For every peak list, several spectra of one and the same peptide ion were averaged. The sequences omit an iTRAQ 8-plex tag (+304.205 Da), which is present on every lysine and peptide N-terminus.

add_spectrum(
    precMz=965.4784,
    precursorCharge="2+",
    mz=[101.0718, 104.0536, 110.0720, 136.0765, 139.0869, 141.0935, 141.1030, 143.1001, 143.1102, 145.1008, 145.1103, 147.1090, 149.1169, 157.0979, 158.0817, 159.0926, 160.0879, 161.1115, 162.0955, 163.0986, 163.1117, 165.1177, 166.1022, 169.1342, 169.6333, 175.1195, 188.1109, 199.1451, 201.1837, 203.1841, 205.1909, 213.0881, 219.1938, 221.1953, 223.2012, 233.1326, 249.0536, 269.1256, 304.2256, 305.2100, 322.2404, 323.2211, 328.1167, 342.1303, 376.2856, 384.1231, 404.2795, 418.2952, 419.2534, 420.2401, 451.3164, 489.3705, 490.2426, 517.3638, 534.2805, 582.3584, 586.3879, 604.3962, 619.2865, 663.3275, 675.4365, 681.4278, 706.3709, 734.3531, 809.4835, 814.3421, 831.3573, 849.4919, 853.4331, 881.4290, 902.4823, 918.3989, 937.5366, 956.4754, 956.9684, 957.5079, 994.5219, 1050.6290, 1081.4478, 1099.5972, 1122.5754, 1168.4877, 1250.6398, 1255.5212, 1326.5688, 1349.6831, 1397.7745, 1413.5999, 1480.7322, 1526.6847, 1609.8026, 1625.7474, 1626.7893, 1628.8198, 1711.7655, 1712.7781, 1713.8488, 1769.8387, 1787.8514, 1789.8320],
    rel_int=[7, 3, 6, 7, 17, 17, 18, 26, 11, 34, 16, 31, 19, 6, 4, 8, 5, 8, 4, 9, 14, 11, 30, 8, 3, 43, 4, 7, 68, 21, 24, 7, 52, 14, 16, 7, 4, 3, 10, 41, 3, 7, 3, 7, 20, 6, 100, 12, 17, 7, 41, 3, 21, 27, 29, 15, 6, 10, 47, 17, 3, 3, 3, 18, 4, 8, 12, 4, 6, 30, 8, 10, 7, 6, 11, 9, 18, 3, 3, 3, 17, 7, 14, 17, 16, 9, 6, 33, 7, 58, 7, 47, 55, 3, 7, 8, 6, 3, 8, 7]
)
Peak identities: y1 175.1195, y3 490.2426, y4 619.2865, y6 831.3573, y7 918.3989, y8 1081.4478, y9 1168.4877, y10 1255.5212, y11 1326.5688, y12 1413.5999, y13 1526.6847, b1 404.2795, b2 517.3638, b3 604.3962, b4 675.4365, b6 849.4919, b8 1099.5972, b12 1626.7893, y6-NH3 814.3421, b3-H2O 586.3879, a1 376.2856, a2 489.3705, precursor-H2O^2 956.4754, precursor-NH3^2 956.9684, int PDE 342.1303, imm(Y) 136.0765, imm(W) 159.0926, intact tag 305.2100
Proposed sequence: VLSASSYSPDEWER [0.99]
Modifications: only the fixed ones
Chemical formula: C78[13C]7H128N21[15N]O29
Backbone bonds with an ion: 12 of 13
Source protein: Signal transduction protein PmrD (pmrD, P37590)
Protein positions: 66-79
Species: Escherichia coli

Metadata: Species: Escherichia coli. The method of fragmentation was HCD.